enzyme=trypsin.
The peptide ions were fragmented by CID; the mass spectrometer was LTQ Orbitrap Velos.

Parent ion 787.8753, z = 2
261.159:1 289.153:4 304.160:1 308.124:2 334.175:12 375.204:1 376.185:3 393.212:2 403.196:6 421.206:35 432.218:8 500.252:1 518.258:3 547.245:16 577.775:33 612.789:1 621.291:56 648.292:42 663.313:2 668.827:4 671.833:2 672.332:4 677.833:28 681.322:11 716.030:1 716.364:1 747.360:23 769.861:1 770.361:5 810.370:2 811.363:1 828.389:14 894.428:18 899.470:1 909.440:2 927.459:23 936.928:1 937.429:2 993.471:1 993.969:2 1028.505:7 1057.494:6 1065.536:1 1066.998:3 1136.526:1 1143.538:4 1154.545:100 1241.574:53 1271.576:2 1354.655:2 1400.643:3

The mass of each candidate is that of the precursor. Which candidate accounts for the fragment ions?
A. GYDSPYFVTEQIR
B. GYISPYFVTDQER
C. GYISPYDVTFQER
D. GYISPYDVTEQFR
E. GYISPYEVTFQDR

B. In terms of matched b and y ions, the counts are 3 for A, 22 for B, 17 for C, 13 for D and 15 for E.

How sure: confident
Peak assignments: 304.16: y2, 432.22: y3, 547.25: y4, 648.29: y5, 747.36: y6, 894.43: y7, 1057.49: y8, 1154.55: y9, 577.78: y9²⁺, 1241.57: y10, 621.29: y10²⁺, 1354.66: y11, 677.83: y11²⁺, 334.18: b3, 421.21: b4, 518.26: b5, 681.32: b6, 828.39: b7, 927.46: b8, 1028.51: b9, 1143.54: b10, 1400.64: b12, 1136.53: y9-H2O, 668.83: y11-H2O²⁺, 403.20: b4-H2O, 500.25: b5-H2O, 663.31: b6-H2O, 909.44: b8-H2O, 393.21: a4